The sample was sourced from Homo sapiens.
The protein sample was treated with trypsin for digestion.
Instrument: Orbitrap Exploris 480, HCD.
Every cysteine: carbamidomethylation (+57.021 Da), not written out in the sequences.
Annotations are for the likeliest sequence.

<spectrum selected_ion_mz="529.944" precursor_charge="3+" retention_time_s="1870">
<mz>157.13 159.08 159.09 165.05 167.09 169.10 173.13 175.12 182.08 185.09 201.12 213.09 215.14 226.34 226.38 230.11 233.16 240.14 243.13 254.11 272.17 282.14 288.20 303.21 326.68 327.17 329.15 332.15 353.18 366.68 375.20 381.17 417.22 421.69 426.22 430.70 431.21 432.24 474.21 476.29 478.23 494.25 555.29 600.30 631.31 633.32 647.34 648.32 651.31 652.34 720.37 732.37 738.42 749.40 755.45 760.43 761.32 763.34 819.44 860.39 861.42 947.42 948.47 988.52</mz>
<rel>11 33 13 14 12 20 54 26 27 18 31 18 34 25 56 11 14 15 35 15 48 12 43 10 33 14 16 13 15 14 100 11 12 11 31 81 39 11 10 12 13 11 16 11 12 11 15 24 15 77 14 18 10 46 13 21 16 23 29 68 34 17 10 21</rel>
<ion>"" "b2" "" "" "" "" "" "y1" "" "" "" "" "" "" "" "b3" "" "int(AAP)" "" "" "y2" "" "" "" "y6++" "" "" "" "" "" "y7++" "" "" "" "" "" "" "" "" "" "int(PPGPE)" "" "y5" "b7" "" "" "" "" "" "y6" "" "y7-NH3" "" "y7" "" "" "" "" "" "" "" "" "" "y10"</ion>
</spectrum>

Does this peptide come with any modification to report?
The answer is no.

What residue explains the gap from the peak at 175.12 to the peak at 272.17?
The interval measures 97.05 and matches proline (P), residue mass 97.05.

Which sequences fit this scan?
* SAAPSSVPAAPPGPEPR	almost certain, 99%

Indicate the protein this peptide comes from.
Protein FAM110C (FAM110C, Q1W6H9), residues 174 to 190.

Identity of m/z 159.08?
mz=159.08; ion=b2; description=the first 2 residues (SA), charge 1+